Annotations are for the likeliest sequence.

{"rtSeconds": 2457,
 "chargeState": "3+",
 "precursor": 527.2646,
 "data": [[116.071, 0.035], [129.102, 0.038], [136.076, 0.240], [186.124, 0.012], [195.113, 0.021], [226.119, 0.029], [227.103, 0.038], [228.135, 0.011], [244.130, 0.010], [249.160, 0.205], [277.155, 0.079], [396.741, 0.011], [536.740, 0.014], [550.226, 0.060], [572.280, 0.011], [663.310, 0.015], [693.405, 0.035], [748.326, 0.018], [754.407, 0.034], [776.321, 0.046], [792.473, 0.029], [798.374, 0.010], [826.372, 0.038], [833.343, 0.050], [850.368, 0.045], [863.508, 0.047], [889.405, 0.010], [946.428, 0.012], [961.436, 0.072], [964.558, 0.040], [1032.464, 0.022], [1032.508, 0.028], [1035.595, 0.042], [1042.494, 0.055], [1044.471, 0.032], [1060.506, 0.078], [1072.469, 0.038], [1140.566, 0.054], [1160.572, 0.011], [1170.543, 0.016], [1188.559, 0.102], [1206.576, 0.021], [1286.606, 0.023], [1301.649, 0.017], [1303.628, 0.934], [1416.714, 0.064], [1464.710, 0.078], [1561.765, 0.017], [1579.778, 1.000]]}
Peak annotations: y1 (116.071) | immonium Y (136.076) | internal GK (186.124) | y2-H2O (226.119) | y2-NH3 (227.103) | internal VQ (228.135) | y2 (244.130) | a2 (249.160) | b2 (277.155) | internal YDRD (550.226) | y7 (754.407) | a6 (798.374) | b6 (826.372) | y10 (1140.566) | y11-NH3 (1286.606) | y11 (1303.628) | y12 (1416.714) | b12 (1464.710) | precursor (1579.778)
Best match: YIYDRDPEGKVQP
Estimated confidence: 99%
Theoretical neutral mass: 1578.7678 Da | Matched intensity: 75% | From protein: Cysteine-rich protein 2 (CRIP2, P52943) | Position in protein: 196-208 | Organism: Homo sapiens | Observed mass: 1578.772 Da | Order not shown by the fragments: D4-D6, P7-V11
Likely co-fragmented peptide: RLPPASAVATA (2+), giving b7 (693.405) | b8 (792.473) | b9 (863.508) | b10 (964.558)

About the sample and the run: Source species: Homo sapiens. Conditions of this sample: run type: fraction series; strain: SK-N-MC expressing HLA-A*02:01; material: cells; health: Ewing sarcoma; treatment: untreated; extract: HLA class I peptides (bb7.2 immunoprecipitation); fraction: 5. Measurement was carried out with no protease digestion. Acquisition was done on Orbitrap Fusion.